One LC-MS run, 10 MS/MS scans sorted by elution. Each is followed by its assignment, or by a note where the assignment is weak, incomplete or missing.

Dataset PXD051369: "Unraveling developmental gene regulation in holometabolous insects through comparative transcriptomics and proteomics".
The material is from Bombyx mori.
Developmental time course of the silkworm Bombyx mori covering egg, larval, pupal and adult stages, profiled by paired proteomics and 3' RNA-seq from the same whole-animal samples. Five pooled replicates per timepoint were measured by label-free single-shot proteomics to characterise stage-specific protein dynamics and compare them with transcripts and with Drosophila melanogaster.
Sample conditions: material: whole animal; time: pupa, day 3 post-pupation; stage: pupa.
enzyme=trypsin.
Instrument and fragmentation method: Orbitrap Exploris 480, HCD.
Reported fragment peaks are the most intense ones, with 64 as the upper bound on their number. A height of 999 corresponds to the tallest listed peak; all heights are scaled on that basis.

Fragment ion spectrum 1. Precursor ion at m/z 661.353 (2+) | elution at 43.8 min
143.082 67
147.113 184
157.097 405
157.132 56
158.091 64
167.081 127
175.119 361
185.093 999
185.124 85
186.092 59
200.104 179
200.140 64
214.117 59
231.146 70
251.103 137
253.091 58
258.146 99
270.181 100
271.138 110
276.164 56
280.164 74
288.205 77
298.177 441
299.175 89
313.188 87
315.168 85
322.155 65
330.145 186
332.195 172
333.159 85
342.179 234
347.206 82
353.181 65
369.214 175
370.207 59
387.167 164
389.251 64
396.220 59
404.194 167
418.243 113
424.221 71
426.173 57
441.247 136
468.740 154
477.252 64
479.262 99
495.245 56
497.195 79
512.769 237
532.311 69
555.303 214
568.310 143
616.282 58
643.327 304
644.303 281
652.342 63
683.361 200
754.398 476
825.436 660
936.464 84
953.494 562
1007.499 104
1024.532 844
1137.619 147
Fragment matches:
- 175.119: y1+ +R
- 276.164: y2+ +T
- 347.206: y3+ +A
- 418.243: y4+ +A
- 555.303: y5+ +H
- 683.361: y6+ +Q
- 754.398: y7+ +A
- 825.436: y8+ +A
- 953.494: y9+ +Q
- 477.252: y9++
- 1024.532: y10+ +A
- 512.769: y10++
- 1137.619: y11+ +I
- 185.093: b2+ +(+42.01)-AA
- 298.177: b3+ +I
- 369.214: b4+ +A
- 568.310: b6+ +QA
- 158.091: y1-NH3+
- 936.464: y9-NH3+
- 468.740: y9-NH3++
- 1007.499: y10-NH3+
- 167.081: b2-H2O+
- 280.164: b3-H2O+
- 479.262: b5-H2O+
- 157.097: a2+
- 270.181: a3+
- 143.082: internal AA
- 200.104: internal AQ
- 271.138: internal AQA
- 313.188: internal IAQ
- 342.179: internal AQAA
Rank 1: (+42.01)-AAIAQAAQHAATR
Est. probability: 85%

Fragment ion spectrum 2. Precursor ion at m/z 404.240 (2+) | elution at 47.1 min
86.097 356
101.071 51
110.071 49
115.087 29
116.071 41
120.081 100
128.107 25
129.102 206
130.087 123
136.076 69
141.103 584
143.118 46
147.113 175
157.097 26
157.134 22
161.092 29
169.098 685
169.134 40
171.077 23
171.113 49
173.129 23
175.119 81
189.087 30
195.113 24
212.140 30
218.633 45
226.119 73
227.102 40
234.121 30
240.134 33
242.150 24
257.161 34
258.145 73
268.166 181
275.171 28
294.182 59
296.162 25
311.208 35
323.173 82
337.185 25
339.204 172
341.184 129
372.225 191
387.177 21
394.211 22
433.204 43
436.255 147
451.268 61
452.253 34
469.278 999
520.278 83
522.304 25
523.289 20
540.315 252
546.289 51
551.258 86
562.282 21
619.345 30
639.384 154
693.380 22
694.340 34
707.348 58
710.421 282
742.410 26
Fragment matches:
- 147.113: y1+ +K
- 275.171: y2+ +Q
- 372.225: y3+ +P
- 469.278: y4+ +P
- 540.315: y5+ +A
- 639.384: y6+ +V
- 710.421: y7+ +A
- 169.098: b2+ +PA
- 268.166: b3+ +V
- 339.204: b4+ +A
- 436.255: b5+ +P
- 129.102: y1-H2O+
- 130.087: y1-NH3+
- 257.161: y2-H2O+
- 258.145: y2-NH3+
- 451.268: y4-H2O+
- 452.253: y4-NH3+
- 523.289: y5-NH3+
- 141.103: a2+
- 311.208: a4+
- 143.118: internal AV-CO
- 171.113: internal AV
- 195.113: internal PP
- 226.119: internal PQ
- 242.150: internal AVA
- 323.173: internal PPQ
- 394.211: internal APPQ
- 101.071: imm(Q)
Rank 1: PAVAPPQK
Est. probability: 99%

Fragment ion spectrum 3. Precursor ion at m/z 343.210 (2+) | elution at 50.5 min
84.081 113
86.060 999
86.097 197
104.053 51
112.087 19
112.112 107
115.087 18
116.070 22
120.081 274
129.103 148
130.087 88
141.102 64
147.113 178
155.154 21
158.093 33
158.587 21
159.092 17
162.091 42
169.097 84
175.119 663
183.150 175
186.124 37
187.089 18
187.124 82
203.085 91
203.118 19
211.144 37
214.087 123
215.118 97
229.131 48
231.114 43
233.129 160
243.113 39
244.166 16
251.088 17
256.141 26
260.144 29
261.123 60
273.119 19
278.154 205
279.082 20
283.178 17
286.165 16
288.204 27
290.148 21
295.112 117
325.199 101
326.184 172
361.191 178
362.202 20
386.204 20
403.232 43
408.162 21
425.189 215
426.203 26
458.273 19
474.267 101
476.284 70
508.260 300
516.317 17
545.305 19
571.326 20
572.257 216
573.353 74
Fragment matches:
- 147.113: y1+ +K
- 244.166: y2+ +P
- 186.124: b2+ +KG
- 283.178: b3+ +P
- 129.103: y1-H2O+
- 130.087: y1-NH3+
- 169.097: b2-NH3+
- 84.081: imm(K-NH3)
Rank 1: KGPTGPK at M+1
Est. probability: 25%

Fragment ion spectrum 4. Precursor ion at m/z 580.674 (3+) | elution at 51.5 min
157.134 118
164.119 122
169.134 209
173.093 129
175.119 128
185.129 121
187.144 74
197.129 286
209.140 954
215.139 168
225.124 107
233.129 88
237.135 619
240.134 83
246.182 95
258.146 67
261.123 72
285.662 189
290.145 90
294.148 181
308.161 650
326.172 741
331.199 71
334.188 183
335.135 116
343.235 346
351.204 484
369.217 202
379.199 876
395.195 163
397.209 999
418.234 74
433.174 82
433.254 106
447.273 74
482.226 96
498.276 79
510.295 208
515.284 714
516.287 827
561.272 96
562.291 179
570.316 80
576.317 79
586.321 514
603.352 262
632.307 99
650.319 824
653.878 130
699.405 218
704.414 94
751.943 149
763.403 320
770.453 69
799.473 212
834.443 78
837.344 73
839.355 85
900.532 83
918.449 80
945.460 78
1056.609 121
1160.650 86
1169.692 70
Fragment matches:
- 246.182: y2+ +VK
- 343.235: y3+ +P
- 603.352: y5+ +PY
- 799.473: y7+ +PV
- 1056.609: y9+ +EK
- 1169.692: y10+ +I
- 653.878: y11++ +H
- 751.943: y13++ +PV
- 237.135: b2+ +HV
- 334.188: b3+ +P
- 433.254: b4+ +V
- 570.316: b5+ +H
- 285.662: b5++
- 586.321: y5-NH3+
- 510.295: b9-H2O++
- 209.140: a2+
- 447.273: internal PVHI
- 576.317: internal PVHIE
- 704.414: internal PVHIEK
Rank 1: HVPVHIEKPVPYPVK at M+1
Est. probability: 99%

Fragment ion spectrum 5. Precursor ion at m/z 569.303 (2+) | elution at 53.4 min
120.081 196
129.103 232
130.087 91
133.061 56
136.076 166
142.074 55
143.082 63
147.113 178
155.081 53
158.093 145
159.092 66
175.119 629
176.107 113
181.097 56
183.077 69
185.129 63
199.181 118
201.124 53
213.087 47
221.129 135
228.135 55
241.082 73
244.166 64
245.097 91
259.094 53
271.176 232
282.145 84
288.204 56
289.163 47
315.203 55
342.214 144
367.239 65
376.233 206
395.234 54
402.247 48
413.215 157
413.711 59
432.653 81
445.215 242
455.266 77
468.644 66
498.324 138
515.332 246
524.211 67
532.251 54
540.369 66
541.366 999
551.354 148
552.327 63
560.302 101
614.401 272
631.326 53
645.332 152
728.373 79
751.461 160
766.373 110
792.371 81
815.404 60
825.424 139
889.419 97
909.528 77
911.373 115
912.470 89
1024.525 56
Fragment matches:
- 175.119: y1+ +R
- 288.204: y2+ +L
- 402.247: y3+ +N
- 515.332: y4+ +I
- 614.401: y5+ +V
- 751.461: y6+ +H
- 376.233: y6++
- 909.528: y8+ +GT
- 455.266: y8++
- 524.211: b5+
- 158.093: y1-NH3+
- 271.176: y2-NH3+
- 560.302: prec-H2O++
Rank 1: (+42.01)-ADGTHVINLR
Est. probability: 90%

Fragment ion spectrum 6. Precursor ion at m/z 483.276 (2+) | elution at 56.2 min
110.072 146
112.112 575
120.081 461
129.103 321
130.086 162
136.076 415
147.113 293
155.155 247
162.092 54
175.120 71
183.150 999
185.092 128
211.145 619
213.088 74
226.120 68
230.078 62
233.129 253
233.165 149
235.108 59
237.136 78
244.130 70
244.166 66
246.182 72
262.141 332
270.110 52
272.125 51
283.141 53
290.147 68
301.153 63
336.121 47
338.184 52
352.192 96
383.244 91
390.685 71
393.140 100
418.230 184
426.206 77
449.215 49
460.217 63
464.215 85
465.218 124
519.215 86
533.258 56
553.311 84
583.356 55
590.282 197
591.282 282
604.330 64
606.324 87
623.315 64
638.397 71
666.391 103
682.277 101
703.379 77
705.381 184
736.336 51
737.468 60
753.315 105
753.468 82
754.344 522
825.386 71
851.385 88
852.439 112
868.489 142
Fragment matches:
- 147.113: y1+ +K
- 246.182: y2+ +V
- 383.244: y3+ +H
- 583.356: y5+ +TV
- 753.468: y7+ +GL
- 868.489: y8+ +D
- 213.088: b2+ +PD
- 270.110: b3+ +G
- 129.103: y1-H2O+
- 130.086: y1-NH3+
- 185.092: a2+
- 110.072: imm(H)
Rank 1: PDGLTVHVK
Est. probability: 90%

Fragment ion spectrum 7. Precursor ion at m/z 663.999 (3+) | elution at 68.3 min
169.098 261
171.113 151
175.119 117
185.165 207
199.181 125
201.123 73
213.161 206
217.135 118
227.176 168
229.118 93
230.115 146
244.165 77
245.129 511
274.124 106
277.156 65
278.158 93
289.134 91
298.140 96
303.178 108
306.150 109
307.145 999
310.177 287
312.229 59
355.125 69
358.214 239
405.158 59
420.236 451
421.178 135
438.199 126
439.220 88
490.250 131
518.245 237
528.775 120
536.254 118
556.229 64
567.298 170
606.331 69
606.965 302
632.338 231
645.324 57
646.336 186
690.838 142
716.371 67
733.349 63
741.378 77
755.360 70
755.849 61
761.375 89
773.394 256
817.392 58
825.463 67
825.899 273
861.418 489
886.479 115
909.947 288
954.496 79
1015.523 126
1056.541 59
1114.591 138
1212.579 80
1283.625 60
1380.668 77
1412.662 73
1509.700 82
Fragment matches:
- 310.177: y2+ +YK
- 439.220: y3+ +E
- 632.338: y10++
- 761.375: y12++ +EE
- 825.899: y13++ +E
- 861.418: y14++ +A
- 909.947: y15++ +P
- 606.965: y15+++
- 171.113: b2+ +AV
- 490.250: b9++
- 817.392: y13-NH3++
- 298.140: internal PAE
- 556.229: internal PAEEE
Rank 1: AVPAEEEPRELTLDEYK at M+1
Est. probability: 99%

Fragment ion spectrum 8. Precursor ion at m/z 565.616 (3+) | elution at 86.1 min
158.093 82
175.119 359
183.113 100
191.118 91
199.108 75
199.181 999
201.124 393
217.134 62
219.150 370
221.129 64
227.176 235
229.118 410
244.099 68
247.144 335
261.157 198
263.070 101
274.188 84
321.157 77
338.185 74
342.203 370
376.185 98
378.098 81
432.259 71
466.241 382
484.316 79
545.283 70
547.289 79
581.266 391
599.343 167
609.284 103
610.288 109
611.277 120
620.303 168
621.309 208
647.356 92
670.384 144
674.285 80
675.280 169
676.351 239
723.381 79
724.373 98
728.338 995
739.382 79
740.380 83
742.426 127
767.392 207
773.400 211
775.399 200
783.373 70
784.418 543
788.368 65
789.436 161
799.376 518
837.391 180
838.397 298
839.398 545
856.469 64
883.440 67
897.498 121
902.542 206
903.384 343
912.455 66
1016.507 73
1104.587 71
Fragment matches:
- 742.426: y6+
- 856.469: y7+ +N
- 1104.587: y9+ +TF
- 229.118: b2+ +LD
- 201.124: a2+
Rank 1: LDDM(+15.99)VTFNPHFTLK at M+1
Est. probability: 50%

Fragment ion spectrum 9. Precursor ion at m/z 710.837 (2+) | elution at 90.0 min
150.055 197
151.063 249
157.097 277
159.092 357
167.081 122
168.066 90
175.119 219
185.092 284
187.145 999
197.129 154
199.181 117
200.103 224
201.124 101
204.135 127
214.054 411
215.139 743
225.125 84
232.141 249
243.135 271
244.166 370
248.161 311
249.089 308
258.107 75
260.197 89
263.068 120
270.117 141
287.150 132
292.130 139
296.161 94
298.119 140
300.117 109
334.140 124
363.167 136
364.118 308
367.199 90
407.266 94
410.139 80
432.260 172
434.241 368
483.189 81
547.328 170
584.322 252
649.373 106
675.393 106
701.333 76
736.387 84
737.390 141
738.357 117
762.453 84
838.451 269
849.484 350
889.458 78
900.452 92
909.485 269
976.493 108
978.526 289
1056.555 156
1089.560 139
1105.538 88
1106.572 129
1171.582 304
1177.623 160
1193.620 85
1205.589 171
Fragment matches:
- 244.166: y2+ +PK
- 584.322: y5+ +PGW
- 889.458: y8+ +GTF
- 976.493: y9+ +S
- 1105.538: y10+ +E
- 298.119: b2-NH3+
- 287.150: a2+
- 701.333: prec-H2O++
- 159.092: imm(W)
Rank 1: QWESGTFPGWPK at M+1
Est. probability: 55%
Next best: Q(+0.98)WESGTFPGWPK (10%)

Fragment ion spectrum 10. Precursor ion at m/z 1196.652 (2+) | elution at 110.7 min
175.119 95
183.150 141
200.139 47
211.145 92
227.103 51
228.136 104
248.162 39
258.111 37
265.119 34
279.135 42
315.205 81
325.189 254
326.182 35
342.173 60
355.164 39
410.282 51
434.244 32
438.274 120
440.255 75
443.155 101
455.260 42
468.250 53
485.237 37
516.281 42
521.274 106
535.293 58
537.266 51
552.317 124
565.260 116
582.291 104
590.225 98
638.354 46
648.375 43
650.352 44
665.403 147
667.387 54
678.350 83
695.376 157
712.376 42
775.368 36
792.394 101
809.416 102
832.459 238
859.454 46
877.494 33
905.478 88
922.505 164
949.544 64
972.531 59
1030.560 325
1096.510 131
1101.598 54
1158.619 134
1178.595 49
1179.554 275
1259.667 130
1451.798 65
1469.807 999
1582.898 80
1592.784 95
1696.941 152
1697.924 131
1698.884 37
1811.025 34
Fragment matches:
- 248.162: y2+ +TK
- 434.244: y3+ +W
- 521.274: y4+ +S
- 832.459: y7+ +PTI
- 1030.560: y9+ +PT
- 1101.598: y10+ +A
- 1158.619: y11+ +G
- 1259.667: y12+ +T
- 1469.807: y14+ +PI
- 1582.898: y15+ +I
- 1696.941: y16+ +N
- 258.111: b3+ +AGE
- 355.164: b4+ +P
- 468.250: b5+ +I
- 582.291: b6+ +N
- 695.376: b7+ +I
- 809.416: b8+ +N
- 922.505: b9+ +I
- 1451.798: y14-H2O+
- 565.260: b6-NH3+
- 678.350: b7-NH3+
- 792.394: b8-NH3+
- 905.478: b9-NH3+
- 440.255: a5+
- 183.150: internal PI-CO
- 200.139: internal IN-CO
- 211.145: internal PI
- 227.103: internal EP
- 228.136: internal IN
- 325.189: internal PIN
- 438.274: internal PINI
- 455.260: internal ININ
- 552.317: internal PININ
- 665.403: internal PININI
Rank 1: AGEPININIPITGAPTPTISWTK at M+1
Est. probability: 99%